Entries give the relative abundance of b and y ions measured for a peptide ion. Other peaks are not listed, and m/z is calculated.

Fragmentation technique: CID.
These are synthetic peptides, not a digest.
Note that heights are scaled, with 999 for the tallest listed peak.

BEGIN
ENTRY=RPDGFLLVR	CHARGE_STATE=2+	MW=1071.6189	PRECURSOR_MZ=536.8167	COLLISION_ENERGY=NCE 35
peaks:
> 175.1190,"110" "y1+"
> 254.1611,"440" "b2+"
> 274.1874,"10" "y2+"
> 343.6847,"10" "b6++"
> 369.1881,"589" "b3+"
> 387.2714,"30" "y3+"
> 400.2267,"40" "b7++"
> 426.2096,"10" "b4+"
> 449.7609,"50" "b8++"
> 458.7662,"50" "y8++"
> 500.3555,"60" "y4+"
> 573.2780,"20" "b5+"
> 647.4239,"20" "y5+"
> 686.3621,"80" "b6+"
> 704.4454,"999" "y6+"
> 799.4461,"170" "b7+"
> 819.4723,"519" "y7+"
> 898.5145,"200" "b8+"
> 916.5251,"200" "y8+"
END

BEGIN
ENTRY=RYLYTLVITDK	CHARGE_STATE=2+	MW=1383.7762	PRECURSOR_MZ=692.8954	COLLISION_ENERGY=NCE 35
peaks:
> 262.1397,"230" "y2+"
> 320.1717,"20" "b2+"
> 344.7156,"40" "y6++"
> 363.1874,"490" "y3+"
> 395.2395,"10" "y7++"
> 405.7291,"30" "b6++"
> 433.2558,"30" "b3+"
> 455.2633,"60" "b7++"
> 476.2715,"390" "y4+"
> 476.7711,"80" "y8++"
> 511.8053,"40" "b8++"
> 562.3292,"100" "b9++"
> 575.3399,"130" "y5+"
> 596.3191,"80" "b4+"
> 614.8448,"20" "y10++"
> 619.8426,"20" "b10++"
> 697.3668,"50" "b5+"
> 789.4716,"60" "y7+"
> 810.4509,"450" "b6+"
> 909.5193,"999" "b7+"
> 952.5350,"30" "y8+"
> 1022.6033,"799" "b8+"
> 1065.6190,"20" "y9+"
> 1123.6510,"250" "b9+"
> 1228.6824,"70" "y10+"
> 1238.6780,"470" "b10+"
END

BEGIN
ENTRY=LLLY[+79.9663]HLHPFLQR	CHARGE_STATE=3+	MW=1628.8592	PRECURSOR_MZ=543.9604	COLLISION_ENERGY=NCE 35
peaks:
> 227.1754,"110" "b2+"
> 330.6950,"130" "y5++"
> 340.2595,"10" "b3+"
> 399.2245,"30" "y6++"
> 416.2616,"30" "y3+"
> 455.7665,"20" "y7++"
> 485.7491,"130" "b7++"
> 524.2960,"120" "y8++"
> 534.2755,"80" "b8++"
> 563.3300,"20" "y4+"
> 583.2891,"10" "b4+"
> 607.8098,"10" "b9++"
> 645.8108,"220" "y9++"
> 660.3828,"170" "y5+"
> 702.3528,"999" "y10++"
> 720.3480,"10" "b5+"
> 728.3810,"10" "b11++"
> 758.8948,"110" "y11++"
> 797.4417,"30" "y6+"
> 833.4321,"10" "b6+"
> 970.4910,"50" "b7+"
END

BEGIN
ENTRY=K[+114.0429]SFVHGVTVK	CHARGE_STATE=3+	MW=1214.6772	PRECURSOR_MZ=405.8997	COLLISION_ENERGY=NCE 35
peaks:
> 147.1128,"30" "y1+"
> 246.1812,"40" "y2+"
> 252.1630,"10" "y5++"
> 320.6925,"120" "y6++"
> 330.1772,"20" "b2+"
> 347.2289,"20" "y3+"
> 357.1901,"330" "b5++"
> 370.2267,"140" "y7++"
> 385.7008,"70" "b6++"
> 435.2350,"20" "b7++"
> 443.7609,"70" "y8++"
> 446.2973,"10" "y4+"
> 477.2456,"170" "b3+"
> 485.7589,"999" "b8++"
> 487.2769,"210" "y9++"
> 503.3188,"190" "y5+"
> 535.2931,"60" "b9++"
> 576.3140,"60" "b4+"
> 640.3777,"40" "y6+"
> 973.5466,"30" "y9+"
END

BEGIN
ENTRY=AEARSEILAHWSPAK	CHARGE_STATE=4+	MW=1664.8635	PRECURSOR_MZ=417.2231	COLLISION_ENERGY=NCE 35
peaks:
> 201.0870,"40" "b2+"
> 363.1901,"10" "y6++"
> 398.7086,"30" "y7++"
> 455.2507,"50" "y8++"
> 465.5895,"20" "y12+++"
> 483.5809,"30" "b13+++"
> 489.2685,"999" "y13+++"
> 511.7927,"40" "y9++"
> 532.2827,"250" "y14+++"
> 588.3140,"10" "y5+"
> 632.8253,"10" "b11++"
END

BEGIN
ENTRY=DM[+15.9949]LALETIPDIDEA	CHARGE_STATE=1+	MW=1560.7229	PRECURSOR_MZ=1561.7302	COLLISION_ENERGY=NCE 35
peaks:
> 560.2748,"147" "b5+"
> 659.2883,"735" "y6+"
> 689.3174,"118" "b6+"
> 772.3723,"735" "y7+"
> 790.3651,"235" "b7+"
> 873.4200,"176" "y8+"
> 903.4492,"999" "b8+"
> 1002.4626,"147" "y9+"
> 1115.5466,"147" "y10+"
> 1228.6129,"382" "b11+"
> 1343.6399,"118" "b12+"
> 1472.6825,"235" "b13+"
END

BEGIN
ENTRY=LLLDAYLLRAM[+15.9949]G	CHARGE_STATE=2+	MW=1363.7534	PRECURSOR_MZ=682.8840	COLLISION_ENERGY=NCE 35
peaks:
> 223.0747,"50" "y2+"
> 227.1754,"90" "b2+"
> 294.1118,"210" "y3+"
> 340.2595,"50" "b3+"
> 450.2129,"999" "y4+"
> 455.2864,"120" "b4+"
> 513.2579,"10" "y9++"
> 526.3235,"170" "b5+"
> 536.3317,"60" "b9++"
> 563.2970,"639" "y5+"
> 569.7999,"350" "y10++"
> 571.8502,"90" "b10++"
> 626.3419,"80" "y11++"
> 645.3679,"460" "b11++"
> 676.3810,"300" "y6+"
> 689.3868,"120" "b6+"
> 802.4709,"569" "b7+"
> 839.4444,"460" "y7+"
> 910.4815,"190" "y8+"
> 915.5550,"569" "b8+"
> 1025.5084,"280" "y9+"
> 1071.6561,"649" "b9+"
> 1138.5925,"280" "y10+"
> 1142.6932,"260" "b10+"
END

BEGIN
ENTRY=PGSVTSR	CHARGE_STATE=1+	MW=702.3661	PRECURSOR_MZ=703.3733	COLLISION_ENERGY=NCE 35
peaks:
> 242.1135,"588" "b3+"
> 262.1510,"294" "y2+"
> 341.1819,"823" "b4+"
> 363.1987,"338" "y3+"
> 442.2296,"999" "b5+"
> 462.2671,"353" "y4+"
> 529.2617,"558" "b6+"
> 549.2991,"588" "y5+"
> 606.3206,"367" "y6+"
END

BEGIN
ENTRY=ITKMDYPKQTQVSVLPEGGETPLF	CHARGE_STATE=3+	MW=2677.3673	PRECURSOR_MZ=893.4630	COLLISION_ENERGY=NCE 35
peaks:
> 376.2231,"120" "y3+"
> 376.6860,"30" "b6++"
> 477.2708,"20" "y4+"
> 553.2892,"20" "b9++"
> 589.3014,"40" "b5+"
> 667.8423,"20" "b11++"
> 717.3765,"160" "b12++"
> 720.3563,"20" "y7+"
> 752.3647,"100" "b6+"
> 760.8925,"60" "b13++"
> 810.4267,"430" "b14++"
> 849.3989,"50" "y8+"
> 866.9688,"619" "b15++"
> 946.4517,"340" "y9+"
> 964.0122,"20" "y18++"
> 977.5125,"10" "b8+"
> 980.0164,"30" "b17++"
> 1008.5272,"20" "b18++"
> 1037.0378,"20" "b19++"
> 1045.5438,"60" "y19++"
> 1059.5356,"230" "y10+"
> 1101.5592,"150" "b20++"
> 1103.0574,"70" "y20++"
> 1152.0830,"999" "b21++"
> 1158.6041,"20" "y11+"
> 1168.5776,"10" "y21++"
> 1200.6094,"20" "b22++"
> 1232.6250,"10" "y22++"
> 1245.6361,"70" "y12+"
> 1257.1515,"120" "b23++"
> 1344.7046,"50" "y13+"
END

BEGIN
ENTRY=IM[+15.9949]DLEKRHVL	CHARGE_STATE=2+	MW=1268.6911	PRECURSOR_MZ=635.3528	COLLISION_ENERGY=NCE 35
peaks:
> 231.1703,"20" "y2+"
> 261.1267,"41" "b2+"
> 326.7163,"20" "y5++"
> 368.2292,"82" "y3+"
> 376.1537,"133" "b3+"
> 391.2376,"10" "y6++"
> 447.7796,"112" "y7++"
> 489.2378,"51" "b4+"
> 505.2931,"153" "y8++"
> 520.2713,"133" "b8++"
> 524.3303,"235" "y4+"
> 569.8055,"999" "b9++"
> 578.8108,"387" "y9++"
> 618.2803,"846" "b5+"
> 652.4253,"255" "y5+"
> 746.3753,"20" "b6+"
> 781.4679,"112" "y6+"
> 894.5519,"143" "y7+"
> 902.4764,"31" "b7+"
> 1009.5789,"133" "y8+"
> 1039.5353,"31" "b8+"
END